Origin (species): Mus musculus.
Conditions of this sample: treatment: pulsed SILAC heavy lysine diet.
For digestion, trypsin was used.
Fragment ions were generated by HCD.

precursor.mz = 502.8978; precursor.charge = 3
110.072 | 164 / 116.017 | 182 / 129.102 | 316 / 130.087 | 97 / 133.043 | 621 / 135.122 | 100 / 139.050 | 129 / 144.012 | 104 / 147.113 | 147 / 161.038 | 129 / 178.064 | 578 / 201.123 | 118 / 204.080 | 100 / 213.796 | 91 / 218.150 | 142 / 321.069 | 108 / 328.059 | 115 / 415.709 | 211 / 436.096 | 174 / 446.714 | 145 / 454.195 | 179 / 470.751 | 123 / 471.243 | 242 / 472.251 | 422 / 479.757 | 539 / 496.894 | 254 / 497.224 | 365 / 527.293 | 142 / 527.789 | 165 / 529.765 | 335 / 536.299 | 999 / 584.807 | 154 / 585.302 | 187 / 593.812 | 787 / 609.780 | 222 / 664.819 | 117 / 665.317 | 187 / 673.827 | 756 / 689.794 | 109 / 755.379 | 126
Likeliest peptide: C(cam)C(cam)DIPSRRDEAK (confidence 0.99)
PTMs: carbamidomethylation on C1 and carbamidomethylation on C2; Formula: C58H99N21O22S2; Calculated monoisotopic mass: 1505.6715 Da; Explained intensity: 66%; Cleavages seen: 6 of 11; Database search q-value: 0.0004; Source protein: Collagen alpha-1(XII) chain (Col12a1, Q60847); Protein positions: 2722-2733; Measured neutral mass: 1505.672 Da
Peak annotations: y1 147.11 | y2 218.15 | y8^2 479.76 | y9^2 536.30 | y10^2 593.81 | y11^2 673.83 | b2 321.07 | b3 436.10 | y1-18 129.10 | y1-17 130.09 | y2-17 201.12 | y8-18^2 470.75 | y8-17^2 471.24 | y9-18^2 527.29 | y9-17^2 527.79 | y10-18^2 584.81 | y10-17^2 585.30 | y11-18^2 664.82 | y11-17^2 665.32 | a1 133.04 | precursor-18^3 496.89 | precursor-17^3 497.22